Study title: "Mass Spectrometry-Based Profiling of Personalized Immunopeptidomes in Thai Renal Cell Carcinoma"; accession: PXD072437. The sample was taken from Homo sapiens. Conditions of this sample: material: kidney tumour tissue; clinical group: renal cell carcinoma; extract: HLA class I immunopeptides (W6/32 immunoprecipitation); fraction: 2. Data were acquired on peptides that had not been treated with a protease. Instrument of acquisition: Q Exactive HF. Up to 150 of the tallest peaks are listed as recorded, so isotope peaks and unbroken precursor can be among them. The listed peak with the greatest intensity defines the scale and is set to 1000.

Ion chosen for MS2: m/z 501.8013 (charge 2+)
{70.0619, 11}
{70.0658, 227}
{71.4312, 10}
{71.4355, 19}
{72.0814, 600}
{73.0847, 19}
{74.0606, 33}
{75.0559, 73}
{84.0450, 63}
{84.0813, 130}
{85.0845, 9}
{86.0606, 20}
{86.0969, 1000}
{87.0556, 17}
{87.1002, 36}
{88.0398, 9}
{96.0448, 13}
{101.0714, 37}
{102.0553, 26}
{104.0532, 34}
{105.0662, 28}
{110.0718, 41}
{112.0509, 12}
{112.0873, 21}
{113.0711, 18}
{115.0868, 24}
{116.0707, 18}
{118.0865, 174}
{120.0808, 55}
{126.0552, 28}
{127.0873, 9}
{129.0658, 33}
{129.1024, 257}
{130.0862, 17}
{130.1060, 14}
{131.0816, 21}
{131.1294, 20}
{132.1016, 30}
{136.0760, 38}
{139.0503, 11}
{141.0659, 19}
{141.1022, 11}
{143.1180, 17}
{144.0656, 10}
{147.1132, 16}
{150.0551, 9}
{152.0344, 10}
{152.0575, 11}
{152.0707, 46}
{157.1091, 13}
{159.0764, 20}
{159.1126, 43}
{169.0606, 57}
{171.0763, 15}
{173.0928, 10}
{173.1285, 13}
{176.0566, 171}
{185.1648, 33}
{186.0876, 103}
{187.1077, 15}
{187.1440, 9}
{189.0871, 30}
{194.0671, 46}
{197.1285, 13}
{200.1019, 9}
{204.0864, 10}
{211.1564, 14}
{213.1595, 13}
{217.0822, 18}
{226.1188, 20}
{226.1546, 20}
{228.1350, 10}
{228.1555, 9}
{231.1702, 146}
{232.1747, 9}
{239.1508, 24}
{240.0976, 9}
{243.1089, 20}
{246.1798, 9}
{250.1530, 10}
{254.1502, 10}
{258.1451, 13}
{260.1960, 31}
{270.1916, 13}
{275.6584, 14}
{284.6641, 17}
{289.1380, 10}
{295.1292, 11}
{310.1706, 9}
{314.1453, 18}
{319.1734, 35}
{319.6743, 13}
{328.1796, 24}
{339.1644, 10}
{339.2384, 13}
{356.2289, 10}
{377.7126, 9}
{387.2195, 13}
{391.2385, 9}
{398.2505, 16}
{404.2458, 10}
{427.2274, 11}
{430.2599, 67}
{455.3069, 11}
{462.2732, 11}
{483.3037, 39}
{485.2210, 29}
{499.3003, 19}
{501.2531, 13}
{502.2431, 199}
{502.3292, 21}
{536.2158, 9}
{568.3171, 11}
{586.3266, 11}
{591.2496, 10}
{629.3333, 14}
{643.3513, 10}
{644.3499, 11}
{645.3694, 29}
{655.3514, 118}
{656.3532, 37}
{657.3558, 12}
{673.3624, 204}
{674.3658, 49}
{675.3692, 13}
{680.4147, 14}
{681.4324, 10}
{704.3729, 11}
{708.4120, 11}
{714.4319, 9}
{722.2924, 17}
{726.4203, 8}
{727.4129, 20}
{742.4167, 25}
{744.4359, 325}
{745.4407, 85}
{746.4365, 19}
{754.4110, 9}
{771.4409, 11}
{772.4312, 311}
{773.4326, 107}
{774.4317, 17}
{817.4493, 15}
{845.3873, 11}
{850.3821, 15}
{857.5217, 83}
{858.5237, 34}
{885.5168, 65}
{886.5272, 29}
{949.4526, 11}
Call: RLQTSSVLV [99%]
Modifications: none
Mass error: +1.1 ppm
Share of listed intensity explained: 57%
Bond coverage: 7 of 8
Protein match: Ubiquitin-like modifier-activating enzyme 1 (UBA1, P22314)
Protein positions: 69-77
Protein's organism: Homo sapiens
Precursor neutral mass: 1001.588 Da
Order taken from the database: R1-L2
Matched peaks: 72.0814: immonium V, 73.0847: immonium V isotope, 74.0606: immonium T, 84.0450: immonium Q-NH3, 86.0969: immonium L/I, 87.1002: immonium L/I isotope, 101.0714: immonium Q, 112.0873: immonium R-NH3, 118.0865: y1, 159.1126: internal SV-CO, 171.0763: internal TS-H2O, 187.1077: internal SV, 189.0871: internal TS, 213.1595: y2-H2O, 231.1702: y2, 232.1747: y2 isotope, 250.1530: b4++, 270.1916: b2, 284.6641: b5-H2O++, 328.1796: b6-H2O++, 377.7126: b7-H2O++, 398.2505: b3, 499.3003: b4, 568.3171: b5-H2O, 586.3266: b5, 645.3694: a6, 655.3514: b6-H2O, 656.3532: b6-H2O isotope, 657.3558: b6-H2O 2nd isotope, 673.3624: b6, 674.3658: b6 isotope, 675.3692: b6 2nd isotope, 744.4359: a7, 745.4407: a7 isotope, 754.4110: b7-H2O, 772.4312: b7, 773.4326: b7 isotope, 774.4317: b7 2nd isotope, 857.5217: a8, 858.5237: a8 isotope, 885.5168: b8, 886.5272: b8 isotope